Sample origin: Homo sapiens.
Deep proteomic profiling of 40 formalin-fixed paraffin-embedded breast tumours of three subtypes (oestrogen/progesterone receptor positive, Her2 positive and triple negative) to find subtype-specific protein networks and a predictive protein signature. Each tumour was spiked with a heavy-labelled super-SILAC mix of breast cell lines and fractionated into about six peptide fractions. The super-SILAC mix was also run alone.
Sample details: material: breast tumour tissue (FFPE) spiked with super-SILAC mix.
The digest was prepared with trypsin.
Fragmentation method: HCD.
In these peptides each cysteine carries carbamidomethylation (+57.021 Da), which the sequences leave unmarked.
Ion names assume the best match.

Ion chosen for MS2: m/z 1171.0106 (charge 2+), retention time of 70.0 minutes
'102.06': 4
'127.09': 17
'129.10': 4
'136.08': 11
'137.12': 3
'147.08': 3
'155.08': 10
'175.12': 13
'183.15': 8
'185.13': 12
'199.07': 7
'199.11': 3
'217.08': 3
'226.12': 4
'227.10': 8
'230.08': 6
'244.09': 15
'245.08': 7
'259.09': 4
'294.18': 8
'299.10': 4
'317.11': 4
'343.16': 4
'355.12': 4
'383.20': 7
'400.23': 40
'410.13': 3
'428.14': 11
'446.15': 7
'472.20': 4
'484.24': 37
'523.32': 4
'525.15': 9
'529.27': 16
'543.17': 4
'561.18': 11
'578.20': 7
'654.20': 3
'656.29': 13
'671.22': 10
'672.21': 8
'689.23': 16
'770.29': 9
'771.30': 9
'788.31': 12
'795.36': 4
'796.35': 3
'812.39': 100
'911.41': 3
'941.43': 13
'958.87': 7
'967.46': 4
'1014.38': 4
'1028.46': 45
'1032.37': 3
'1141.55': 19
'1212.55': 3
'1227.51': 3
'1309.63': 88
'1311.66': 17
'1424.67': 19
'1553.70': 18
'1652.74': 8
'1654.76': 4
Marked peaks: 102.06 is E immonium | 127.09 is internal PG-CO | 155.08 is internal PG | 175.12 is y1+ | 185.13 is internal AL | 199.07 is internal SE-H2O | 199.11 is internal EP-CO | 217.08 is internal SE | 226.12 is internal PQ | 227.10 is internal EP | 230.08 is b3+ | 244.09 is internal DQ | 245.08 is internal ED | 259.09 is internal EE | 299.10 is b4-H2O+ | 317.11 is b4+ | 343.16 is internal DQV | 383.20 is y3-NH3+ | 400.23 is y3+ | 428.14 is b5-H2O+ | 446.15 is b5+ | 472.20 is internal EDQV | 529.27 is y4+ | 543.17 is b6-H2O+ | 561.18 is b6+ | 671.22 is b7-H2O+ | 672.21 is b7-NH3+ | 689.23 is b7+ | 770.29 is b8-H2O+ | 788.31 is b8+ | 795.36 is y7-NH3+ | 812.39 is y7+ | 941.43 is y8+ | 1028.46 is y9+ | 1032.37 is b10+ | 1141.55 is y10+ | 1309.63 is y12+ | 1424.67 is y13+ | 1553.70 is y14+
Top hit: DGGSEDQVEDPALSEPGEEPQR
Confidence: 99%
Elemental formula: C94H145N27O43
Calculated mass: 2339.9990 Da
Cleavages seen: 15 of 21
From protein: Protein phosphatase 1 regulatory subunit 1B (PPP1R1B, Q9UD71)
Residues: 175-196
Organism: Homo sapiens
Observed mass: 2340.007 Da
Order not fixed by the main ion series: D1-G3, P11-A12, P16-E18, P20-Q21